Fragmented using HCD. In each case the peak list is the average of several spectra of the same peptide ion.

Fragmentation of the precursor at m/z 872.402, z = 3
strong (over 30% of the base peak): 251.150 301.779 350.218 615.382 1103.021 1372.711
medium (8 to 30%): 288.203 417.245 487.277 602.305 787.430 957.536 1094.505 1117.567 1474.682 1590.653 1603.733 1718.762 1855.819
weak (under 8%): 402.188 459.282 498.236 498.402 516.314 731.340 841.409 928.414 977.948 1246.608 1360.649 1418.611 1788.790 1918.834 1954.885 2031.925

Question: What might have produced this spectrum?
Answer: T[Phospho]TKLHVHDENNEC[Carbamidomethyl]GIGDVVEIR - strong; else TT[Phospho]KLHVHDENNEC[Carbamidomethyl]GIGDVVEIR - very weak

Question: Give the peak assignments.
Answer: internal LH at 251.15; y2 at 288.20; internal LHV at 350.22; y3 at 417.25; internal LHVH at 487.28; y4 at 516.31; y5 at 615.38; y7 at 787.43; y16++ at 928.41; y9 at 957.54; y17++ at 977.95; y19-NH3++ at 1094.51; y19++ at 1103.02; y10 at 1117.57; y11 at 1246.61; y12 at 1360.65; y13 at 1474.68; y14 at 1603.73; y15 at 1718.76; y16 at 1855.82; y17 at 1954.89